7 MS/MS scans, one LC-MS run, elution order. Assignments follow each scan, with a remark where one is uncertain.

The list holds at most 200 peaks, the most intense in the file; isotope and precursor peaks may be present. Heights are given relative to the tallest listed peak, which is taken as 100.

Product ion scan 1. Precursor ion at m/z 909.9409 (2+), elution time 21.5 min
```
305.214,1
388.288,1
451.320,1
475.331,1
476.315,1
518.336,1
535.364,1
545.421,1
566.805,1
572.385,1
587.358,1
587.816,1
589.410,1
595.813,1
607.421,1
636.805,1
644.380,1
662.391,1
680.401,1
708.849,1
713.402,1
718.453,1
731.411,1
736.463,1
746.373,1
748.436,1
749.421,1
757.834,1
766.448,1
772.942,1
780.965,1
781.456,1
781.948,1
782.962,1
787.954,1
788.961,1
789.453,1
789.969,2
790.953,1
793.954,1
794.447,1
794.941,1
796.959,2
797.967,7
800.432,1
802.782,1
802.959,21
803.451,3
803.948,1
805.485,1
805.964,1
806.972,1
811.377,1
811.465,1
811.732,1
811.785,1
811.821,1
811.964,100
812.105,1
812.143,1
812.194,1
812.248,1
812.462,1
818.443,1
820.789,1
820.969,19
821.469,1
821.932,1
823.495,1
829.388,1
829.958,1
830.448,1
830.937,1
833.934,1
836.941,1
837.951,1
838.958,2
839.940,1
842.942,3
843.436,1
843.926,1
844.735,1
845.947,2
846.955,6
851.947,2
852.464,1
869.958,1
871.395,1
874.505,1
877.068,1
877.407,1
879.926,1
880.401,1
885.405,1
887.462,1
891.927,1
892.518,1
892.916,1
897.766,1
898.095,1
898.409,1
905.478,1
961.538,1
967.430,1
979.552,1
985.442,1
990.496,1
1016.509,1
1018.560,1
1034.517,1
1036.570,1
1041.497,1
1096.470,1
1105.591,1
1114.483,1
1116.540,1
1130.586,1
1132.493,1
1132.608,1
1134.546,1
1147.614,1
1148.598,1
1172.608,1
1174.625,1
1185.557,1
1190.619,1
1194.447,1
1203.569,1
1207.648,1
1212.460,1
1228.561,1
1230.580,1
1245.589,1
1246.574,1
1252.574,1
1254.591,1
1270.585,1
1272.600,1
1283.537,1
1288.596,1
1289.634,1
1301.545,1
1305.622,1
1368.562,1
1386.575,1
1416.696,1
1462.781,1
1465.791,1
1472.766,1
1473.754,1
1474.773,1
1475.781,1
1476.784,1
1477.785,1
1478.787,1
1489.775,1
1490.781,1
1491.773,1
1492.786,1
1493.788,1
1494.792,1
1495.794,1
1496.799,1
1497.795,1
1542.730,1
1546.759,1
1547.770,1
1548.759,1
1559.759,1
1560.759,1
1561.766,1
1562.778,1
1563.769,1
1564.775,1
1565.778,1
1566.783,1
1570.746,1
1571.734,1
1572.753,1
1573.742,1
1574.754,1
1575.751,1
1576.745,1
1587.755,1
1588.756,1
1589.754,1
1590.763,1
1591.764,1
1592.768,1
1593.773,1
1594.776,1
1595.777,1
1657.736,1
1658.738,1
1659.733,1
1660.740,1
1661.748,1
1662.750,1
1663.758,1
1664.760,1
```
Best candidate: (+304.21)-GRS(+79.97)GSSS(+79.97)ERK(+304.21) (15%) or (+304.21)-GRS(+79.97)GSS(+79.97)SERK(+304.21) (10%) or (+304.21)-GRSGS(+79.97)SS(+79.97)ERK(+304.21) (10%) or (+304.21)-GRS(+79.97)GS(+79.97)SSERK(+304.21) (10%) or none of these (55%)
Matched peaks (first sequence):
m/z 305.214: whole tag
m/z 451.320: y1
m/z 518.336: b2
m/z 587.358: b3-H3PO4
m/z 589.410: y2-H2O
m/z 607.421: y2
m/z 644.380: b4-H3PO4
m/z 718.453: y3-H2O
m/z 731.411: b5-H3PO4
m/z 736.463: y3
m/z 805.485: y4-H3PO4
m/z 811.377: b5-H2O
m/z 818.443: b6-H3PO4
m/z 829.388: b5
m/z 892.518: y5-H3PO4
m/z 898.409: b6-H2O
m/z 979.552: y6-H3PO4
m/z 985.442: b7-H3PO4
m/z 990.496: y5
m/z 1036.570: y7-H3PO4
m/z 1114.483: b8-H3PO4
m/z 1116.540: y7-H2O
m/z 1134.546: y7
m/z 1194.447: b8-H2O
m/z 1203.569: y8-H3PO4
m/z 1212.460: b8
m/z 1270.585: b9-H3PO4
m/z 1283.537: y8-H2O
m/z 1301.545: y8
m/z 1368.562: b9

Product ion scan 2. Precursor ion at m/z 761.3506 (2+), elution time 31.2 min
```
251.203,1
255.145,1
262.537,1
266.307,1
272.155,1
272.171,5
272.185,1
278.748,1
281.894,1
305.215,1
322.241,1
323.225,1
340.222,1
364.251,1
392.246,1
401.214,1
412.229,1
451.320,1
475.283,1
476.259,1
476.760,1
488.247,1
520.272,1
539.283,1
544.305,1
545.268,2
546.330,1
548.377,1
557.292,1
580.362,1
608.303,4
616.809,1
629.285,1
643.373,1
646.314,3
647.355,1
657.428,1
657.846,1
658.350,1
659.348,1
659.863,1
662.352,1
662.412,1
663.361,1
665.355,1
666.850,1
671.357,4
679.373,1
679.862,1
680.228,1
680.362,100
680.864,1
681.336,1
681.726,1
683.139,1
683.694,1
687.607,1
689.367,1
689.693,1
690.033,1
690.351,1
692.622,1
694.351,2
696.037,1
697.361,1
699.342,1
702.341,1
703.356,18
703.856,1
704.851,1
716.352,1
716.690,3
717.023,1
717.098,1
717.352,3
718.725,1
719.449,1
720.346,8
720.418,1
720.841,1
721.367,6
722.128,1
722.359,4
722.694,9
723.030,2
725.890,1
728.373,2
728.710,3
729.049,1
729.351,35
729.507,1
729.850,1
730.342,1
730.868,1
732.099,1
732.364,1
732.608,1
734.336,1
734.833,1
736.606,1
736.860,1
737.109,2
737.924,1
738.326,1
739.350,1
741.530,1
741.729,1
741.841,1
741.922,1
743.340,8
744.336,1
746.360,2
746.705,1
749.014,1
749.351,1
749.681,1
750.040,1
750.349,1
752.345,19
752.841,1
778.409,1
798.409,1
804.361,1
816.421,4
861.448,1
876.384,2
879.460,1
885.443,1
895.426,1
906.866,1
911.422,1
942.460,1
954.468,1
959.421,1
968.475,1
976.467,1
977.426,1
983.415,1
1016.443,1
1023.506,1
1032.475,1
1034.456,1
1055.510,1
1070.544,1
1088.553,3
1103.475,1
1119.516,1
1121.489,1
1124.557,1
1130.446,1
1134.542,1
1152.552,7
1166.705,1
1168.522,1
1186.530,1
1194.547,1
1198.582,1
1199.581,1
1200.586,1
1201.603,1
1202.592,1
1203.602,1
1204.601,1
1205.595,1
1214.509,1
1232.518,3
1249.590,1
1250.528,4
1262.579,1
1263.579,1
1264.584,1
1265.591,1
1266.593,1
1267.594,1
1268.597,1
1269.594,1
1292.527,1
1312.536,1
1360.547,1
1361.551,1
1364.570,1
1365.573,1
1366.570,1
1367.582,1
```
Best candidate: (+304.21)-SM(+15.99)S(+79.97)VATGSEPR (90%) or (+304.21)-S(+79.97)M(+15.99)SVATGSEPR (5%)
Explained intensity: 31%
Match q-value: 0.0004
Order taken from the database: P10-R11
Matched peaks (first sequence):
m/z 255.145: y2-NH3
m/z 272.171: y2
m/z 305.215: whole tag
m/z 364.251: a1
m/z 392.246: b1
m/z 401.214: y3
m/z 475.283: b2-CH4SO
m/z 488.247: y4
m/z 539.283: b2
m/z 545.268: y5
m/z 608.303: b3-H3PO4
m/z 629.285: y6-NH3
m/z 646.314: y6
m/z 699.342: y7-H2O
m/z 717.352: y7
m/z 729.351: parent-CH4SO^2
m/z 729.850: parent-CH4SO^2+i
m/z 752.345: parent-H2O^2
m/z 752.841: parent-H2O^2+i
m/z 778.409: b5-H3PO4
m/z 798.409: y8-H2O
m/z 816.421: y8
m/z 876.384: b5
m/z 879.460: b6-H3PO4
m/z 885.443: y9-H3PO4
m/z 959.421: b6-H2O
m/z 977.426: b6
m/z 983.415: y9
m/z 1016.443: b7-H2O
m/z 1023.506: b8-H3PO4
m/z 1032.475: y10-H3PO4
m/z 1034.456: b7
m/z 1103.475: b8-H2O
m/z 1121.489: b8
m/z 1130.446: y10
m/z 1152.552: b9-H3PO4
m/z 1186.530: b9-CH4SO
m/z 1232.518: b9-H2O
m/z 1250.528: b9

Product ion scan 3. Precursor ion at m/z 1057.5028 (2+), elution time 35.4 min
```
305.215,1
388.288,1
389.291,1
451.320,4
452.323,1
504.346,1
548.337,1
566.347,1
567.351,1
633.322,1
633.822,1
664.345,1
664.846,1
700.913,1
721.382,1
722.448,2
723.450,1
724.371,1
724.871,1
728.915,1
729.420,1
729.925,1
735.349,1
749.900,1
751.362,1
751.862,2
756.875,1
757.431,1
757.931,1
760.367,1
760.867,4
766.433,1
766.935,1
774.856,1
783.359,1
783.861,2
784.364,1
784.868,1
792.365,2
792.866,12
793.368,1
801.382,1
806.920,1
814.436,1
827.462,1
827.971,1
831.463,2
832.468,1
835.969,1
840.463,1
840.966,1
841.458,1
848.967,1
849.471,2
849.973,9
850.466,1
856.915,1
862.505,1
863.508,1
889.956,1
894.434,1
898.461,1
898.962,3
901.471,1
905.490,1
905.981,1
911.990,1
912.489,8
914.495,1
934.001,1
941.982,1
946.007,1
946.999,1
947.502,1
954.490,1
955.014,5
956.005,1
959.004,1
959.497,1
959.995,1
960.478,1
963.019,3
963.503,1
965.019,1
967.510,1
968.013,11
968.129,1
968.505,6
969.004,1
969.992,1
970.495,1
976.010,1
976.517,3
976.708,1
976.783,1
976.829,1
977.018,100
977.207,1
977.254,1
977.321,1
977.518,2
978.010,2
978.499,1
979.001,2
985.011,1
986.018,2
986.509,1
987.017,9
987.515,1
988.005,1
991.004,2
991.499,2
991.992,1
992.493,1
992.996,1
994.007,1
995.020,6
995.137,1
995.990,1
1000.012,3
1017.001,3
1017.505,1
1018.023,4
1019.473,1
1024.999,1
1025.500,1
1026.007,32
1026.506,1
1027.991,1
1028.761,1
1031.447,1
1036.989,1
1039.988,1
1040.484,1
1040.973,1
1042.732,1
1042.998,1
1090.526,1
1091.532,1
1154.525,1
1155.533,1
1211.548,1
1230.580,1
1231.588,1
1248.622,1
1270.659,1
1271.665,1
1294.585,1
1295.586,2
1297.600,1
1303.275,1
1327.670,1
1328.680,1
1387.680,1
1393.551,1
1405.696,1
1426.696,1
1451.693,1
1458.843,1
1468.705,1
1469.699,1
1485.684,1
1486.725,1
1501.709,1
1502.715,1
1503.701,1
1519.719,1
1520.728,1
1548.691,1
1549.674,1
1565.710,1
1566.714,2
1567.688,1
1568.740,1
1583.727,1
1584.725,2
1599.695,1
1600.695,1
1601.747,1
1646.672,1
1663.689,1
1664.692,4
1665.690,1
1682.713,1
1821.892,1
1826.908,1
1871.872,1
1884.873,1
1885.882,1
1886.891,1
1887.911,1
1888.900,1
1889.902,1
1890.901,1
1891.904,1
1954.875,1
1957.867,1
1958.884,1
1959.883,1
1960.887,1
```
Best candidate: (+42.01)-M(+15.99)EPS(+79.97)GGGLGPGRGTRDK(+304.21) (35%) or (+42.01)-M(+15.99)EPSGGGLGPGRGT(+79.97)RDK(+304.21) (25%) or none of these (40%)
Matched peaks (first sequence):
m/z 305.215: whole tag
m/z 451.320: y1
m/z 452.323: y1+i
m/z 548.337: y2-H2O
m/z 566.347: y2
m/z 567.351: y2+i
m/z 700.913: y11-NH3^2
m/z 722.448: y3
m/z 723.450: y3+i
m/z 728.915: y12-H2O^2
m/z 729.420: y12-NH3^2
m/z 729.925: y12-NH3^2+i
m/z 757.431: y13-H2O^2
m/z 757.931: y13-NH3^2
m/z 766.433: y13^2
m/z 783.359: b16-H3PO4^2
m/z 849.471: y15-H3PO4^2
m/z 862.505: y5-H2O
m/z 863.508: y5-H2O+i
m/z 889.956: y15-NH3^2
m/z 898.461: y15^2
m/z 1025.500: parent-CH4SO^2
m/z 1294.585: b14-H3PO4
m/z 1548.691: b15
m/z 1565.710: b16-H3PO4
m/z 1599.695: b16-CH4SO
m/z 1646.672: b16-NH3
m/z 1663.689: b16

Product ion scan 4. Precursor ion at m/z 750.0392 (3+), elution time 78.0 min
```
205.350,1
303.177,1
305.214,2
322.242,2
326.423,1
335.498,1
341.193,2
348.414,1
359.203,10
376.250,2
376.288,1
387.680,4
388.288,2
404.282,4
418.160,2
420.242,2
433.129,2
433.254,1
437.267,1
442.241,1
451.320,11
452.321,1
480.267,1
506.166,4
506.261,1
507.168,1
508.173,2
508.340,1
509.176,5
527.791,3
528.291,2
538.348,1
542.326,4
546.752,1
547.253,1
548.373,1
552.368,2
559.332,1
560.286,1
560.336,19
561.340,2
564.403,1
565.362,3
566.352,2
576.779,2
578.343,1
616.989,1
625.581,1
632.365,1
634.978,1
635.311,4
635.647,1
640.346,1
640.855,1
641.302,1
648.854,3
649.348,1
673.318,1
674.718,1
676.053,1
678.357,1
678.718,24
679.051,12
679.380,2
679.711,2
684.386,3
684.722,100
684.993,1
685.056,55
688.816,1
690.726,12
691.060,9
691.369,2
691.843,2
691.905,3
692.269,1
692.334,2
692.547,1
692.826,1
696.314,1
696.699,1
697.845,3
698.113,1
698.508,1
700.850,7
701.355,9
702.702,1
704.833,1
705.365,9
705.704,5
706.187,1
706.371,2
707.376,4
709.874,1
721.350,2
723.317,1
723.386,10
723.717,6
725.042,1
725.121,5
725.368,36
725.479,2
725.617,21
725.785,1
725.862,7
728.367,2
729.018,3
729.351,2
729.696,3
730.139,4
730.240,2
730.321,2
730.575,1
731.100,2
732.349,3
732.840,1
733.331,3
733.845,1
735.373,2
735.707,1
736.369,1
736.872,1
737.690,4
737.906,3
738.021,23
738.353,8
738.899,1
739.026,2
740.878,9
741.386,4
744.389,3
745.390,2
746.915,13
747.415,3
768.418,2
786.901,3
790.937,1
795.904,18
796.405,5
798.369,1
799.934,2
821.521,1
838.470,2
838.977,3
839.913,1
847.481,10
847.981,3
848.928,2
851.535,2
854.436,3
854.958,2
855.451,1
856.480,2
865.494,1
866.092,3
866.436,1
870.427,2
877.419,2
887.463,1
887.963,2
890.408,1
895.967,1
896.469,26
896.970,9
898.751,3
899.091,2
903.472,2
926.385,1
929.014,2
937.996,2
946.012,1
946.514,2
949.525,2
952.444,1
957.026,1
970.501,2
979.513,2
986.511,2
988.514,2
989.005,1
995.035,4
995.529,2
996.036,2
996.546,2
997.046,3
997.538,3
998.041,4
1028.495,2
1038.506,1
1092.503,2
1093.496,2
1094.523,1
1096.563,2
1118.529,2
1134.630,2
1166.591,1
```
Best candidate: (+304.21)-VSS(+79.97)PVLETVQQRT(+79.97)PSR (75%) or (+304.21)-VSS(+79.97)PVLET(+79.97)VQQRTPSR (10%) or none of these (15%)
Matched peaks (first sequence):
m/z 305.214: whole tag
m/z 341.193: y3-H2O
m/z 359.203: y3
m/z 376.288: a1
m/z 404.282: b1
m/z 442.241: y4-H3PO4
m/z 527.791: y9-H3PO4^2
m/z 528.291: y9-H3PO4^2+i
m/z 560.336: b3-H3PO4
m/z 561.340: b3-H3PO4+i
m/z 576.779: y9^2
m/z 641.302: y10^2
m/z 648.854: y11-H3PO4^2
m/z 696.314: y5
m/z 697.845: y11^2
m/z 746.915: y13-H3PO4^2
m/z 747.415: y13-H3PO4^2+i
m/z 786.901: y13-H2O^2
m/z 795.904: y13^2
m/z 796.405: y13^2+i
m/z 854.436: b5
m/z 854.958: b12^2
m/z 896.469: b13-H3PO4^2
m/z 896.970: b13-H3PO4^2+i
m/z 952.444: y7
m/z 988.514: b15-H3PO4^2
m/z 1028.495: b15-H2O^2
m/z 1096.563: b7

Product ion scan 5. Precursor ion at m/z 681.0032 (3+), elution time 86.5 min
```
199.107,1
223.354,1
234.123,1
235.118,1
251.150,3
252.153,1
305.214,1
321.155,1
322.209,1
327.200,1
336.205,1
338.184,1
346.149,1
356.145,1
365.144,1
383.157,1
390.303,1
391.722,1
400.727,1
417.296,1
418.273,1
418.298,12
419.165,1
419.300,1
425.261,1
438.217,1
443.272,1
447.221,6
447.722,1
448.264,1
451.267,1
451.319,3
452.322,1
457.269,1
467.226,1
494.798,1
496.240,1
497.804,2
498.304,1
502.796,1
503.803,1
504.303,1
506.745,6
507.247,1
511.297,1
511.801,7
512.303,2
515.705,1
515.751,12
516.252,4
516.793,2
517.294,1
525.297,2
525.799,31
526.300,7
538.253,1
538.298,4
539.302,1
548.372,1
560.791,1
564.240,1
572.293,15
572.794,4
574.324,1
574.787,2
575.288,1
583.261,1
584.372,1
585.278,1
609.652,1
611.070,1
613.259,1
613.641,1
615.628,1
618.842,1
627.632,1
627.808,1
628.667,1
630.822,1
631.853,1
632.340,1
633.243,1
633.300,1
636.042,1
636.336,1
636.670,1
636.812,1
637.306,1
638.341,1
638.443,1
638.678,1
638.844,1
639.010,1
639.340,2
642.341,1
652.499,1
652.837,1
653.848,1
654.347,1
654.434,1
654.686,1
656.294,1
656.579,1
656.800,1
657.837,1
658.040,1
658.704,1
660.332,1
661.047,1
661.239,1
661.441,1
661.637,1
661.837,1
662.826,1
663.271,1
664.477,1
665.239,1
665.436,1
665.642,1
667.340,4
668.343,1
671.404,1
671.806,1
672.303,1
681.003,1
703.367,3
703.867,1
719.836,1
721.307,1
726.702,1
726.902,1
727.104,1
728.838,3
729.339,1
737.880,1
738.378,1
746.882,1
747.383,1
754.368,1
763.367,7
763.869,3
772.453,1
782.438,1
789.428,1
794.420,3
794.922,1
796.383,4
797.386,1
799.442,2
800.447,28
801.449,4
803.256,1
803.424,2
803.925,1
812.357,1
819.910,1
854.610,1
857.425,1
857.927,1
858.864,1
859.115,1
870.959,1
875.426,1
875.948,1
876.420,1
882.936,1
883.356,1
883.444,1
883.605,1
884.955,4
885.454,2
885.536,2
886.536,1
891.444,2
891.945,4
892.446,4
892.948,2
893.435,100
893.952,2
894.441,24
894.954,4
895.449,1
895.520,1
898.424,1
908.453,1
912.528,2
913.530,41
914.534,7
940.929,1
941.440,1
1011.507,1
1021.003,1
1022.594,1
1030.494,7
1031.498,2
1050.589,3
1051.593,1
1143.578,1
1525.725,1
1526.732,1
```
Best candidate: (+304.21)-LPS(+79.97)SEIHPEESLYR (70%) or (+304.21)-LPSS(+79.97)EIHPEESLYR (25%)
Matched peaks (first sequence):
m/z 235.118: internal HP
m/z 251.150: internal IH
m/z 252.153: internal IH+i
m/z 305.214: whole tag
m/z 321.155: y2-NH3
m/z 338.184: y2
m/z 356.145: internal PEE
m/z 390.303: a1
m/z 418.298: b1
m/z 419.300: b1+i
m/z 438.217: y7-H2O^2
m/z 447.221: y7^2
m/z 447.722: y7^2+i
m/z 451.267: y3
m/z 467.226: internal SEIH
m/z 506.745: y8-H2O^2
m/z 507.247: y8-H2O^2+i
m/z 515.751: y8^2
m/z 516.252: y8^2+i
m/z 525.799: b7-H3PO4^2
m/z 526.300: b7-H3PO4^2+i
m/z 538.298: y4
m/z 539.302: y4+i
m/z 572.293: y9^2
m/z 572.794: y9^2+i
m/z 574.324: b8-H3PO4^2
m/z 574.787: b7^2
m/z 575.288: b7^2+i
m/z 584.372: b3-H3PO4
m/z 627.808: y10-H2O^2
m/z 636.812: y10^2
m/z 638.844: b9-H3PO4^2
m/z 639.340: b9-H3PO4^2+i
m/z 667.340: y5
m/z 668.343: y5+i
m/z 671.404: b4-H3PO4
m/z 681.003: parent^3
m/z 703.367: b10-H3PO4^2
m/z 703.867: b10-H3PO4^2+i
m/z 746.882: b11-H3PO4^2
m/z 747.383: b11-H3PO4^2+i
m/z 763.367: y13-H3PO4^2
m/z 763.869: y13-H3PO4^2+i
m/z 796.383: y6
m/z 797.386: y6+i
m/z 800.447: b5-H3PO4
m/z 801.449: b5-H3PO4+i
m/z 803.424: b12-H3PO4^2
m/z 803.925: b12-H3PO4^2+i
m/z 812.357: y13^2
m/z 875.426: y7-H2O
m/z 884.955: b13-H3PO4^2
m/z 885.454: b13-H3PO4^2+i
m/z 893.435: y7
m/z 894.441: y7+i
m/z 895.449: y7+2i
m/z 898.424: b5
m/z 913.530: b6-H3PO4
m/z 914.534: b6-H3PO4+i
m/z 1011.507: b6
m/z 1021.003: parent^2
m/z 1030.494: y8
m/z 1031.498: y8+i
m/z 1050.589: b7-H3PO4
m/z 1051.593: b7-H3PO4+i
m/z 1143.578: y9
m/z 1525.725: y13-H3PO4
m/z 1526.732: y13-H3PO4+i

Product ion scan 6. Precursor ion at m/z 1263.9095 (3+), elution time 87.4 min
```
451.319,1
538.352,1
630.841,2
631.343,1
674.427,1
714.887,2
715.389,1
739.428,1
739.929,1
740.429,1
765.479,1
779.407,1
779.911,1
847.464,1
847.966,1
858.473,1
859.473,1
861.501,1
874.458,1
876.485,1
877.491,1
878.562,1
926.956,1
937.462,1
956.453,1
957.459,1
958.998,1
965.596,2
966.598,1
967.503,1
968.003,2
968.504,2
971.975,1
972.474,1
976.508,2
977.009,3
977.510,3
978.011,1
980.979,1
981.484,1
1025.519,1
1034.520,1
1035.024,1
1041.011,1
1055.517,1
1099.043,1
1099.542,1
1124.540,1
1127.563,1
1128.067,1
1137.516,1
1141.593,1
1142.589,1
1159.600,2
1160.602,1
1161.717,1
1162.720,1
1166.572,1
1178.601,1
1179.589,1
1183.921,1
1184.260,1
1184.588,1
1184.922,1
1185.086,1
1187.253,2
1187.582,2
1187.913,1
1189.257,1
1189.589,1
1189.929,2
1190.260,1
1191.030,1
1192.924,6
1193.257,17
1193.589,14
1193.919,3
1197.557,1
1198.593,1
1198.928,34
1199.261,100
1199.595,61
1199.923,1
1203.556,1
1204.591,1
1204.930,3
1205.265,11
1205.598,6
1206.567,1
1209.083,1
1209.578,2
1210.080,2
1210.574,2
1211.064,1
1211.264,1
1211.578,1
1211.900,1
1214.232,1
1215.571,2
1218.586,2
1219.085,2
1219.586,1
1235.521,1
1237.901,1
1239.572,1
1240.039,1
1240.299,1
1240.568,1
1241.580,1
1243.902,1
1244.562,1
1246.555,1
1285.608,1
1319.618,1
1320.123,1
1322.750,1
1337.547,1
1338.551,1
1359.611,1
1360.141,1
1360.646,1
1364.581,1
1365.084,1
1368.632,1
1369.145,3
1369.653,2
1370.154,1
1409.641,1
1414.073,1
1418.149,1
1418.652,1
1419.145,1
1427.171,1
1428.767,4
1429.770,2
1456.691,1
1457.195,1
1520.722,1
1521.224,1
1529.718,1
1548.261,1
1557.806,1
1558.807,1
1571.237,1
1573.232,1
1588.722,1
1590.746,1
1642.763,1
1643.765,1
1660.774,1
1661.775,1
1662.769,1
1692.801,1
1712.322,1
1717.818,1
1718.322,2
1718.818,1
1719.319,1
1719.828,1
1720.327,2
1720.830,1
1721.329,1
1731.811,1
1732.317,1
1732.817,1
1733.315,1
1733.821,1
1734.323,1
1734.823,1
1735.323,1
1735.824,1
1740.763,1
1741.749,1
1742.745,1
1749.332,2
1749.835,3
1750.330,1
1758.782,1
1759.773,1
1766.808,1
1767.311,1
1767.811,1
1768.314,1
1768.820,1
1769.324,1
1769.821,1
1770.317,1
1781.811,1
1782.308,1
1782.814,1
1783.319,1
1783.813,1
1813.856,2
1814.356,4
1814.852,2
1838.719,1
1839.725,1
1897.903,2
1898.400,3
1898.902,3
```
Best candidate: (+304.21)-NVRS(+79.97)DVSDQEEDEES(+79.97)ERC(+57.02)PVSINLSK(+304.21) (25%) or (+304.21)-NVRS(+79.97)DVS(+79.97)DQEEDEESERC(+57.02)PVSINLSK(+304.21) (15%) or (+304.21)-NVRSDVS(+79.97)DQEEDEES(+79.97)ERC(+57.02)PVSINLSK(+304.21) (15%) or none of these (45%)
Matched peaks (first sequence):
m/z 451.319: y1
m/z 538.352: y2
m/z 674.427: b3
m/z 739.428: y10^2
m/z 739.929: y10^2+i
m/z 740.429: y10^2+2i
m/z 765.479: y4
m/z 858.473: b5-H3PO4
m/z 859.473: b5-H3PO4+i
m/z 878.562: y5
m/z 956.453: b5
m/z 957.459: b5+i
m/z 965.596: y6
m/z 966.598: y6+i
m/z 967.503: y14-H3PO4^2
m/z 1055.517: b6
m/z 1124.540: b7-H2O
m/z 1159.600: b8-H3PO4
m/z 1160.602: b8-H3PO4+i
m/z 1161.717: y8
m/z 1162.720: y8+i
m/z 1239.572: b8-H2O
m/z 1240.568: b8-NH3
m/z 1241.580: b8-NH3+i
m/z 1359.611: y20-NH3^2
m/z 1368.632: b9-NH3
m/z 1660.774: b12-H3PO4
m/z 1661.775: b12-H3PO4+i
m/z 1662.769: b12-H3PO4+2i
m/z 1740.763: b12-H2O
m/z 1741.749: b12-NH3
m/z 1742.745: b12-NH3+i
m/z 1758.782: b12
m/z 1759.773: b12+i

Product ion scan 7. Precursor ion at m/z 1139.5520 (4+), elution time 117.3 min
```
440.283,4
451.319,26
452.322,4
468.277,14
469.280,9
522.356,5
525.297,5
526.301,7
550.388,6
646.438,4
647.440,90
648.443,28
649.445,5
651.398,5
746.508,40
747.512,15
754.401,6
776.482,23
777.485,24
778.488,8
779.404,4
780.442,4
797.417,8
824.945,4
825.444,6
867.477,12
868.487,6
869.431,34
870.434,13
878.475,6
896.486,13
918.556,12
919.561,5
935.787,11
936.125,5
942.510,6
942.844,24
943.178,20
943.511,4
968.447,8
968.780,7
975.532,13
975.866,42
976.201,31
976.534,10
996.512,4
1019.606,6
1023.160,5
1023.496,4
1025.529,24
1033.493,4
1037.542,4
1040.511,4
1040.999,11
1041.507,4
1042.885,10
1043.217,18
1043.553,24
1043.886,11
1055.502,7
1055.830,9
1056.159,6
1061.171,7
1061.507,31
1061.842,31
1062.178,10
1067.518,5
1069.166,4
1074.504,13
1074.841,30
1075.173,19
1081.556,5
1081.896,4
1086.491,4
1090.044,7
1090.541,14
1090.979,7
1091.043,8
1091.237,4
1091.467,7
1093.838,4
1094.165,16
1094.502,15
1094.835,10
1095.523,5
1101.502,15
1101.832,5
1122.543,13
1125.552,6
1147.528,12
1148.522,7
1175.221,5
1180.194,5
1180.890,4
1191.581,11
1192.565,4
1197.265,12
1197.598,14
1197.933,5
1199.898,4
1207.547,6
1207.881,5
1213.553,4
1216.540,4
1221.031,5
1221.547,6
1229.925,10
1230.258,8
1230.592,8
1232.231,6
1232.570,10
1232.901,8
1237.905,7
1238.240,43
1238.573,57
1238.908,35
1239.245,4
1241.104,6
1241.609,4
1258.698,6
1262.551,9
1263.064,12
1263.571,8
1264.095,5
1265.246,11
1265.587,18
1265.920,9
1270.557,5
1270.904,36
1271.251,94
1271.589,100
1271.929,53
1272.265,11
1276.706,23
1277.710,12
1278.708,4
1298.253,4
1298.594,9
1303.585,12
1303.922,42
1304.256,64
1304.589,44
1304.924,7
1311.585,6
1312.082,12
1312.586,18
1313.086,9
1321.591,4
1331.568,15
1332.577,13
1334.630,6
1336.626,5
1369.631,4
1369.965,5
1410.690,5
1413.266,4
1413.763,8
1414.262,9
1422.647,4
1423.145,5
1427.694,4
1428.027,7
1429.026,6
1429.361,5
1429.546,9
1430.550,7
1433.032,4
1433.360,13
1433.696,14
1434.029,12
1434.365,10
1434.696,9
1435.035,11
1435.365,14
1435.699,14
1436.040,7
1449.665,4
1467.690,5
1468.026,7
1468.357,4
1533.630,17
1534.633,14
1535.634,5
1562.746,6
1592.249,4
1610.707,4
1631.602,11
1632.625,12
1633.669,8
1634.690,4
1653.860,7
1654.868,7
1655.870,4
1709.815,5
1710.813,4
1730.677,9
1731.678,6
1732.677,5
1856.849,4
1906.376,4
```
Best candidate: (+304.21)-SAYQDYDS(+79.97)DSDVPEELK(+304.21)RDYVDEQTGDVPVK(+304.21) (80%) or (+304.21)-SAYQDYDSDS(+79.97)DVPEELK(+304.21)RDYVDEQTGDVPVK(+304.21) (20%)
Matched peaks (first sequence):
m/z 451.319: y1
m/z 452.322: y1+i
m/z 550.388: y2
m/z 647.440: y3
m/z 648.443: y3+i
m/z 649.445: y3+2i
m/z 746.508: y4
m/z 747.512: y4+i
m/z 754.401: b4
m/z 869.431: b5
m/z 870.434: b5+i
m/z 918.556: y6
m/z 919.561: y6+i
m/z 942.510: y19^3
m/z 975.532: y20^3
m/z 975.866: y20^3+i
m/z 976.201: y20^3+2i
m/z 976.534: y20^3+3i
m/z 1019.606: y7
m/z 1042.885: y22^3
m/z 1043.217: y22^3+i
m/z 1043.553: y22^3+2i
m/z 1043.886: y22^3+3i
m/z 1093.838: b22^3
m/z 1147.528: b7
m/z 1148.522: b7+i
m/z 1216.540: b8-H3PO4
m/z 1232.231: b26^3
m/z 1232.570: b26^3+i
m/z 1232.901: b26^3+2i
m/z 1258.698: y9-H2O
m/z 1270.557: b27^3
m/z 1276.706: y9
m/z 1277.710: y9+i
m/z 1278.708: y9+2i
m/z 1303.585: b28^3
m/z 1303.922: b28^3+i
m/z 1304.256: b28^3+2i
m/z 1304.589: b28^3+3i
m/z 1331.568: b9-H3PO4
m/z 1332.577: b9-H3PO4+i
m/z 1413.266: y19^2
m/z 1413.763: y19^2+i
m/z 1414.262: y19^2+2i
m/z 1429.546: b9
m/z 1430.550: b9+i
m/z 1533.630: b11-H3PO4
m/z 1534.633: b11-H3PO4+i
m/z 1535.634: b11-H3PO4+2i
m/z 1631.602: b11
m/z 1653.860: y12
m/z 1654.868: y12+i
m/z 1655.870: y12+2i
m/z 1730.677: b12
m/z 1731.678: b12+i
m/z 1732.677: b12+2i

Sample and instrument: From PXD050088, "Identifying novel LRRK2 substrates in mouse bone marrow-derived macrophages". The specimen is from Mus musculus. Sample conditions: material: bone marrow-derived macrophages. Cleavage enzyme: trypsin. Instrument: Orbitrap Eclipse (fragmentation by CID).